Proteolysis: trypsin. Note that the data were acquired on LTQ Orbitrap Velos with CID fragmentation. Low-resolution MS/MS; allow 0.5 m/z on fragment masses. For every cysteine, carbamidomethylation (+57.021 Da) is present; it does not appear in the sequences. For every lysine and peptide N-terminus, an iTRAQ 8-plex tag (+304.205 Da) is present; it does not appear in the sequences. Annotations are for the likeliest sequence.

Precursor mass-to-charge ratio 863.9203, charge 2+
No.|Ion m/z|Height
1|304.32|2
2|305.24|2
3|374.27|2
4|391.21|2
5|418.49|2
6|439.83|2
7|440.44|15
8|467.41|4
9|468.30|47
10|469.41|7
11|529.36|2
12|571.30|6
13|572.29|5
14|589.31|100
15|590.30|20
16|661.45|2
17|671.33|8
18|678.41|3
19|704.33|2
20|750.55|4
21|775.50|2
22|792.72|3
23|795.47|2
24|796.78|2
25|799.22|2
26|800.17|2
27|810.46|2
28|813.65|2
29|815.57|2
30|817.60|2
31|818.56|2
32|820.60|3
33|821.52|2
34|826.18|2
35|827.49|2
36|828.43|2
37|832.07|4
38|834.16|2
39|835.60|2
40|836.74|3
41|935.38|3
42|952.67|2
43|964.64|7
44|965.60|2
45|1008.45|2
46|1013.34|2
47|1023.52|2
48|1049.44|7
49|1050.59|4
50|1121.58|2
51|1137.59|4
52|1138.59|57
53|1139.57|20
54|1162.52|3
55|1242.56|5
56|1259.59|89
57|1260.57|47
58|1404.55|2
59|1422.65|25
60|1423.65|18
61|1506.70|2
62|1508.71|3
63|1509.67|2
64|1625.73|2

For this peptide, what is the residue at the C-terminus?
Residue: arginine (R).

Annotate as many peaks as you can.
* 304.32 = y2 +ER
* 391.21 = y3 +S
* 589.31 = y5 +PT
* 704.33 = y6 +D
* 935.38 = y8 +CA
* 1049.44 = y9 +N
* 1162.52 = y10 +L
* 1259.59 = y11 +P
* 468.30 = b1 +Y
* 678.41 = b3 +PL
* 1023.52 = b6 +NCA
* 1138.59 = b7 +D
* 374.27 = y3-NH3
* 571.30 = y5-H2O
* 1242.56 = y11-NH3
* 661.45 = b3-NH3
* 775.50 = b4-NH3
* 1121.58 = b7-NH3
* 440.44 = a1
* 469.41 = b1 M+1
* 590.30 = y5 M+1
* 1050.59 = y9 M+1
* 1139.57 = b7 M+1
* 1260.57 = y11 M+1

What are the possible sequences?
  YPLNCADPTSER (prob. 99%)

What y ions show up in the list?
y2, y3, y5, y6, y8, y9, y10 and y11.